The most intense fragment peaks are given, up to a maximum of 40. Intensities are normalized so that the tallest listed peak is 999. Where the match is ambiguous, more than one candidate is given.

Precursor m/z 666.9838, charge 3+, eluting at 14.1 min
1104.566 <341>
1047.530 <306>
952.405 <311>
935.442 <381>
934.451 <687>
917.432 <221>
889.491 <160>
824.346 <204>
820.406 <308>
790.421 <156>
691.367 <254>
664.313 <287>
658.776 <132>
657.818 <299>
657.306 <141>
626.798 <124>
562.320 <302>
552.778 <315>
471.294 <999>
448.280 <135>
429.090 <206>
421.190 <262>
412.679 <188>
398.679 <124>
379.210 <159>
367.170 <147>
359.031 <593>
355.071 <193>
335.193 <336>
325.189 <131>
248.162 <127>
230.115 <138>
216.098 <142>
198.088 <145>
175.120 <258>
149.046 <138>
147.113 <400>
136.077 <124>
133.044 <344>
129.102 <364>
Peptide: IQHNGNC(cam)QLNEENLSTK (prob. 99%)
Mods: carbamidomethylation on C7
Chemical formula: C80H131N27O31S
Error: +3.5 ppm
Cleavages seen: 12 of 16
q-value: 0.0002
Source protein: Splicing regulatory glutamine/lysine-rich protein 1 (SREK1, Q8WXA9)
Protein positions: 488-504
Species: Homo sapiens
Ions assigned: y1-H2O at 129.102 | immonium C(cam) at 133.044 | y1 at 147.113 | y2 at 248.162 | y3 at 335.193 | b3 at 379.210 | b7(2+) at 412.679 | y4 at 448.280 | y5 at 562.320 | b6 at 664.313 | y6 at 691.367 | y7 at 820.406 | b7 at 824.346 | y8-NH3 at 917.432 | y8 at 934.451 | b8 at 952.405 | y9 at 1047.530

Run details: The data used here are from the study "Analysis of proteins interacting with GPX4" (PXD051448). Biological source: Homo sapiens. The sample: strain: A375; material: cell lysate; genotype: empty vector; extract: anti-Flag immunoprecipitation. Enzymatic digestion was performed using trypsin. For these measurements the instrument was LTQ Orbitrap and fragmentation was done by HCD.